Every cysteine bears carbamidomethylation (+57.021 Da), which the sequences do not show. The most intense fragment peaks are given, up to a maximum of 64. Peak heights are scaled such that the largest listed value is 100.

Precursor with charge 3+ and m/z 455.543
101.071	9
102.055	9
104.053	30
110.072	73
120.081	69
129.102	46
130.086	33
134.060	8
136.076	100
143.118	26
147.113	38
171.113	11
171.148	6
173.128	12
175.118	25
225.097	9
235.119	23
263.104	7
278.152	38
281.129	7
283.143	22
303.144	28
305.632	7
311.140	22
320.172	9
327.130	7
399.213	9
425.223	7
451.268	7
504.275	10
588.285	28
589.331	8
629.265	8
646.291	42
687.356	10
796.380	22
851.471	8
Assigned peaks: 136.076 immonium Y | 120.081 immonium F | 129.102 y(1)-H2O | 646.291 b(5) | 147.113 y(1) | 278.152 y(2) | 130.086 y(1)-NH3 | 104.053 immonium M | 303.144 b(2)-NH3 | 588.285 y(4) | 311.140 int YF | 283.143 int YF-CO | 320.172 b(2) | 399.213 b(3)-H2O | 629.265 b(5)-NH3 | 425.223 y(3) | 327.130 int PND
Matches:
- YRPNDMYFMK | 99%
Theoretical neutral mass: 1363.6053 Da | Bonds covered: 6 of 9 | Protein's organism: Plasmodium berghei | Neutral mass: 1363.607 Da

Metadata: Proteins were subjected to digestion with trypsin. Acquired on Q Exactive Plus.